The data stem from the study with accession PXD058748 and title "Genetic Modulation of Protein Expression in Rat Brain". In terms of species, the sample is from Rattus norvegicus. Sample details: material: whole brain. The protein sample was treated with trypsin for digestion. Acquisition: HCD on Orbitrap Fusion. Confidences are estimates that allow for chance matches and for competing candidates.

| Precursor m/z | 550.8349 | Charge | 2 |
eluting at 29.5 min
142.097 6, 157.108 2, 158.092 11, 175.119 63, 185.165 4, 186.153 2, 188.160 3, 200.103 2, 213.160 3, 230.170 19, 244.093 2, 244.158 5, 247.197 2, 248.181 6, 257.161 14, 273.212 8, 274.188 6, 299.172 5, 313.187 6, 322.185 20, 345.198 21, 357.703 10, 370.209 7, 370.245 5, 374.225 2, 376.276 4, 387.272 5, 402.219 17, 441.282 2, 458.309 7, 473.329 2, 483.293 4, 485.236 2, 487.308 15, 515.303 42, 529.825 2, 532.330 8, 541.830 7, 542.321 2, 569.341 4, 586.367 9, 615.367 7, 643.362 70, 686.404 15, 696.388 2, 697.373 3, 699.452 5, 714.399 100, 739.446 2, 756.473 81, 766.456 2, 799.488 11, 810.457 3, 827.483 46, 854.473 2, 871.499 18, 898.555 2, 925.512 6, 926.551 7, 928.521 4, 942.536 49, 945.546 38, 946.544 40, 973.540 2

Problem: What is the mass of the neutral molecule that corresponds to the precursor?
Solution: By the relation M = (m/z − 1.00728) × 2, M is 1099.655 Da.

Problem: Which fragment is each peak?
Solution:
ion	m/z
y1-H2O	157.11
y1-NH3	158.09
y1	175.12
internal LV-CO	185.17
internal QA	200.10
internal LV	213.16
intact tag	230.17
y2-NH3	257.16
y2	274.19
internal GIQ	299.17
internal IQA	313.19
b1	345.20
internal GIQA	370.21
y3-NH3	370.25
a2	374.23
y3	387.27
b2	402.22
y4-NH3	441.28
y4	458.31
a3	487.31
b3	515.30
precursor-H2O²⁺	541.83
precursor-NH3²⁺	542.32
y5-NH3	569.34
y5	586.37
a4	615.37
b4	643.36
a5	686.40
b5-H2O	696.39
b5-NH3	697.37
y6	699.45
b5	714.40
y7-NH3	739.45
y7	756.47
a6	799.49
b6-NH3	810.46
b6	827.48
a7	898.56
b7	926.55

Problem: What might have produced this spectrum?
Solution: [TMT6plex]-DGIQALVR 0.99

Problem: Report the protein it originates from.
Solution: F-box/LRR-repeat protein 20 (Fbxl20, Q9QZH7), residues 185 to 192.

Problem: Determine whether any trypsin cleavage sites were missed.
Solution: None.

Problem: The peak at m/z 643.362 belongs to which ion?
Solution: That's b4 at m/z 643.362, in other words the first 4 residues (DGIQ), charge 1+.